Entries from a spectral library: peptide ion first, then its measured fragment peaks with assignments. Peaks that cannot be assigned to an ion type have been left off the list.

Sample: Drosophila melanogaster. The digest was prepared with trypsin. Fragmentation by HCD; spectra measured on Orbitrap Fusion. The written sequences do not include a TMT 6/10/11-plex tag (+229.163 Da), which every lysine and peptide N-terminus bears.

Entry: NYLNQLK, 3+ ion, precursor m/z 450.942
Mz 136.075 Int 11 [immonium Y]
Mz 230.170 Int 24 [cleaved tag]
Mz 243.108 Int 2 [internal NQ]
Mz 316.217 Int 6 [a1]
Mz 344.212 Int 57 [b1]
Mz 359.248 Int 2 [y1-NH3]
Mz 376.274 Int 95 [y1]
Mz 479.280 Int 40 [a2]
Mz 489.358 Int 32 [y2]
Mz 507.275 Int 100 [b2]
Mz 592.364 Int 7 [a3]
Mz 599.408 Int 1 [y3-H2O]
Mz 600.390 Int 9 [y3-NH3]
Mz 617.417 Int 6 [y3]
Mz 620.359 Int 25 [b3]
Mz 706.407 Int 3 [a4]
Mz 714.433 Int 3 [y4-NH3]
Mz 731.459 Int 4 [y4]
Mz 734.401 Int 15 [b4]
Mz 834.465 Int 2 [a5]
Mz 845.433 Int 8 [b5-NH3]
Mz 862.460 Int 4 [b5]
Estimated confidence: 0.99

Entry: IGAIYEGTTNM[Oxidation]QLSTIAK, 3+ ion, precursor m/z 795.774
Mz 136.076 Int 12 [immonium Y]
Mz 230.170 Int 94 [cleaved tag]
Mz 262.085 Int 9 [internal NM[Oxidation]]
Mz 276.101 Int 9 [internal M[Oxidation]Q]
Mz 315.259 Int 12 [a1]
Mz 343.254 Int 20 [b1]
Mz 376.275 Int 71 [y1]
Mz 390.143 Int 5 [internal NM[Oxidation]Q]
Mz 400.275 Int 13 [b2]
Mz 430.286 Int 19 [y2-NH3]
Mz 443.317 Int 7 [a3]
Mz 447.312 Int 100 [y2]
Mz 471.312 Int 37 [b3]
Mz 543.370 Int 16 [y3-NH3]
Mz 556.401 Int 10 [a4]
Mz 560.396 Int 28 [y3]
Mz 584.396 Int 61 [b4]
Mz 661.444 Int 28 [y4]
Mz 719.465 Int 9 [a5]
Mz 747.459 Int 36 [b5]
Mz 748.476 Int 68 [y5]
Mz 848.508 Int 6 [a6]
Mz 861.560 Int 22 [y6]
Mz 876.502 Int 41 [b6]
Mz 933.523 Int 19 [b7]
Mz 989.619 Int 5 [y7]
Mz 1006.575 Int 8 [a8]
Mz 1016.561 Int 8 [b8-H2O]
Mz 1034.571 Int 17 [b8]
Mz 1117.608 Int 8 [b9-H2O]
Mz 1135.618 Int 8 [b9]
Mz 1249.663 Int 8 [b10]
Mz 1250.663 Int 8 [b10 M+1]
Estimated confidence: 0.99

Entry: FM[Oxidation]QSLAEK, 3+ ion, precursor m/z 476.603
Mz 120.081 Int 8 [immonium F]
Mz 230.170 Int 74 [cleaved tag]
Mz 244.157 Int 4 [y2-H2O(2+)]
Mz 329.181 Int 12 [internal QSL]
Mz 349.243 Int 10 [a1]
Mz 376.275 Int 100 [y1]
Mz 377.238 Int 48 [b1]
Mz 460.275 Int 17 [b2-CH4SO]
Mz 487.307 Int 12 [y2-H2O]
Mz 505.318 Int 61 [y2]
Mz 524.273 Int 51 [b2]
Mz 558.344 Int 5 [y3-H2O]
Mz 576.355 Int 98 [y3]
Mz 588.334 Int 12 [b3-CH4SO]
Mz 624.337 Int 7 [a3]
Mz 652.332 Int 26 [b3]
Mz 675.366 Int 15 [b4-CH4SO]
Mz 689.439 Int 19 [y4]
Mz 711.369 Int 7 [a4]
Mz 721.353 Int 18 [b4-H2O]
Mz 739.364 Int 28 [b4]
Estimated confidence: 0.99

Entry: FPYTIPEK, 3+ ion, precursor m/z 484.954
Mz 120.081 Int 1 [immonium F]
Mz 136.076 Int 6 [immonium Y]
Mz 199.108 Int 9 [internal PE-CO]
Mz 227.102 Int 4 [internal PE]
Mz 230.170 Int 45 [cleaved tag]
Mz 233.128 Int 2 [internal PY-CO]
Mz 261.123 Int 2 [internal PY]
Mz 292.683 Int 2 [y3-H2O(2+)]
Mz 301.689 Int 32 [y3(2+)]
Mz 344.160 Int 3 [internal PYT-H2O]
Mz 349.243 Int 16 [a1]
Mz 362.171 Int 2 [internal PYT]
Mz 376.275 Int 63 [y1]
Mz 377.238 Int 76 [b1]
Mz 474.291 Int 8 [b2]
Mz 487.307 Int 6 [y2-H2O]
Mz 505.318 Int 55 [y2]
Mz 584.361 Int 2 [y3-H2O]
Mz 602.371 Int 100 [y3]
Mz 609.359 Int 12 [a3]
Mz 637.354 Int 37 [b3]
Mz 710.407 Int 18 [a4]
Mz 720.391 Int 40 [b4-H2O]
Mz 738.402 Int 47 [b4]
Mz 823.491 Int 3 [a5]
Mz 833.475 Int 2 [b5-H2O]
Mz 851.485 Int 3 [b5]
Estimated confidence: 0.99

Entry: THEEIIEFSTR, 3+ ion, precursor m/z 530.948
Mz 120.081 Int 14 [immonium F]
Mz 158.093 Int 10 [y1-NH3]
Mz 175.119 Int 23 [y1]
Mz 215.139 Int 10 [internal EI-CO]
Mz 230.170 Int 65 [cleaved tag]
Mz 234.642 Int 33 [b2(2+)]
Mz 241.082 Int 9 [internal EE-H2O]
Mz 243.134 Int 14 [internal EI]
Mz 259.093 Int 10 [internal EE]
Mz 259.140 Int 13 [y2-NH3]
Mz 276.167 Int 6 [y2]
Mz 299.163 Int 67 [b3(2+)]
Mz 303.223 Int 6 [a1]
Mz 331.218 Int 28 [b1]
Mz 346.172 Int 11 [y3-NH3]
Mz 354.679 Int 6 [b4-H2O(2+)]
Mz 363.199 Int 16 [y3]
Mz 363.685 Int 100 [b4(2+)]
Mz 420.227 Int 11 [b5(2+)]
Mz 440.282 Int 16 [a2]
Mz 450.267 Int 7 [b2-H2O]
Mz 468.277 Int 79 [b2]
Mz 493.241 Int 7 [y4-NH3]
Mz 510.268 Int 54 [y4]
Mz 569.325 Int 7 [a3]
Mz 597.320 Int 33 [b3]
Mz 621.300 Int 13 [y5-H2O]
Mz 639.311 Int 66 [y5]
Mz 698.368 Int 15 [a4]
Mz 726.364 Int 59 [b4]
Mz 752.395 Int 50 [y6]
Mz 839.448 Int 9 [b5]
Mz 865.480 Int 14 [y7]
Mz 994.523 Int 6 [y8]
Mz 995.525 Int 7 [y8 M+1]
Estimated confidence: 0.99